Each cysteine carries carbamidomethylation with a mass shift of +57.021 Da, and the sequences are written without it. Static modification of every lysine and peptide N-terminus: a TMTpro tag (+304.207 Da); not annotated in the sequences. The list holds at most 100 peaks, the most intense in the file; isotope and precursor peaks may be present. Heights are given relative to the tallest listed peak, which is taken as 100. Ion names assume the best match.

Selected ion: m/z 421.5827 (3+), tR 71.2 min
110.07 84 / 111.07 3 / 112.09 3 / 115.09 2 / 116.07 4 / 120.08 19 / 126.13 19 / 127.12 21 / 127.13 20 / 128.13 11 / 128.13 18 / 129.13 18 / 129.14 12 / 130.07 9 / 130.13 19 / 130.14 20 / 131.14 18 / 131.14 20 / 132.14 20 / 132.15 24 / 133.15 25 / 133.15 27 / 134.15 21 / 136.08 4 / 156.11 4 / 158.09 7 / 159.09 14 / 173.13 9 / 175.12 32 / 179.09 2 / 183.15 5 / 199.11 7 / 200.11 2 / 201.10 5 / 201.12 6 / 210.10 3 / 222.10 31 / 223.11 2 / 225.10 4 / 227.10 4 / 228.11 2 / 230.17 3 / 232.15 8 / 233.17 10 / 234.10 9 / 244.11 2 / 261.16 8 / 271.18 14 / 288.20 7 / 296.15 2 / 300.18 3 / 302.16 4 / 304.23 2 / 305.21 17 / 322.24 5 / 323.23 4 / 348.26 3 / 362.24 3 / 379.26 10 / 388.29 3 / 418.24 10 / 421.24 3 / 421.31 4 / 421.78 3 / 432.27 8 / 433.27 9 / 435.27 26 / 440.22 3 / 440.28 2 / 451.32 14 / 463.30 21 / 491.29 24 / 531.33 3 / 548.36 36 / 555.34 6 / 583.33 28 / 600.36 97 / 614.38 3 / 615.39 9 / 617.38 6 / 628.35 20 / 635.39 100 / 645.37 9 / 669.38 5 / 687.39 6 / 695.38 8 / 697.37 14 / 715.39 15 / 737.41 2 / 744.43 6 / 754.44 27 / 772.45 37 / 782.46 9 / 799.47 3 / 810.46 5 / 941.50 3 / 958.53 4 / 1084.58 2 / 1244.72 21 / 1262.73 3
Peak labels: 110.07 imm. H | 111.07 imm. H 13C | 112.09 imm. R-NH3 | 120.08 imm. F | 126.13 reporter ion | 127.12 reporter ion | 127.13 reporter ion | 128.13 reporter ion | 128.13 reporter ion | 129.13 reporter ion | 129.14 reporter ion | 130.13 reporter ion | 130.14 reporter ion | 131.14 reporter ion | 131.14 reporter ion | 132.14 reporter ion | 132.15 reporter ion | 133.15 reporter ion | 133.15 reporter ion | 134.15 reporter ion | 158.09 y1-NH3 | 159.09 imm. W | 173.13 int SL-CO | 175.12 y1 | 201.12 int SL | 225.10 int HS | 233.17 int LF-CO | 261.16 int LF | 271.18 y2-NH3 | 288.20 y2 | 305.21 intact tag | 418.24 y3-NH3 | 435.27 y3 | 463.30 a1 | 491.29 b1 | 531.33 y4-NH3 | 548.36 y4 | 600.36 a2 | 617.38 y5-H2O | 628.35 b2 | 635.39 y5 | 687.39 a3 | 697.37 b3-H2O | 715.39 b3 | 754.44 y6-H2O | 772.45 y6 | 810.46 b4-H2O | 1262.73 precursor
Best candidate: WHSLFLR
Match confidence: confident
Modifications: only the fixed ones
Intensity explained: 76%
Bond coverage: 6 of 6
Protein's organism: Rattus norvegicus
Order not shown by the fragments: none

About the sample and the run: The sample was prepared from Rattus norvegicus. Sample conditions: material: hippocampus; time: young adult (8 weeks old at start); tmt mix: ethanol gavage and water gavage rats; fraction: 1. The proteins were cleaved with trypsin. Spectrometer: Q Exactive HF.